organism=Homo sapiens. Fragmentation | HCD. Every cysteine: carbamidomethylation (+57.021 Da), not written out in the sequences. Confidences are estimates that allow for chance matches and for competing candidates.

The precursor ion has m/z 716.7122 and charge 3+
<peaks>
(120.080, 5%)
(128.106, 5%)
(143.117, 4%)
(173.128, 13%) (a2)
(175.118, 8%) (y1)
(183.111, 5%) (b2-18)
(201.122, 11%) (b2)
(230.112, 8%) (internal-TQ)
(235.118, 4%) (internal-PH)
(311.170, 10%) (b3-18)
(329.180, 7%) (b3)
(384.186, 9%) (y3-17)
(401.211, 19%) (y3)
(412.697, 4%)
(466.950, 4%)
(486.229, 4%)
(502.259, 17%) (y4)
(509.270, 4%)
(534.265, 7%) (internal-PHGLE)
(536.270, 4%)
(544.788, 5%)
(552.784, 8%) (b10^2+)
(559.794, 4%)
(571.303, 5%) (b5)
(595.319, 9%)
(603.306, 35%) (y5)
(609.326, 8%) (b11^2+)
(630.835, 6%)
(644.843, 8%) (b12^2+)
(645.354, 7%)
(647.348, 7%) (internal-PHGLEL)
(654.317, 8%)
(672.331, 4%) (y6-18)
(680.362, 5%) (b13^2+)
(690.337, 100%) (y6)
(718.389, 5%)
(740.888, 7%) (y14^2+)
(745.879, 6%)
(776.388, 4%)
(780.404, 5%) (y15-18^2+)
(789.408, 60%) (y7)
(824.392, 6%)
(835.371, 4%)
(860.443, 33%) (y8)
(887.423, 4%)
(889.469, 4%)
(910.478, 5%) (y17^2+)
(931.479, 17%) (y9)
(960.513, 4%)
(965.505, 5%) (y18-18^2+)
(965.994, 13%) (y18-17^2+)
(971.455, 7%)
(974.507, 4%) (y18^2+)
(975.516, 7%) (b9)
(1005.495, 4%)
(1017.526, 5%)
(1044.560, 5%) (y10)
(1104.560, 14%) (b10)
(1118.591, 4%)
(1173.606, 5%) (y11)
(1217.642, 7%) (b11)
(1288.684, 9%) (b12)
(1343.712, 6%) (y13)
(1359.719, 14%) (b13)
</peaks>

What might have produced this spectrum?
VTQLEPHGLELAAVSTTPER 99%

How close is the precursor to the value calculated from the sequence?
Calc. m/z 716.7147, error -3.5 ppm.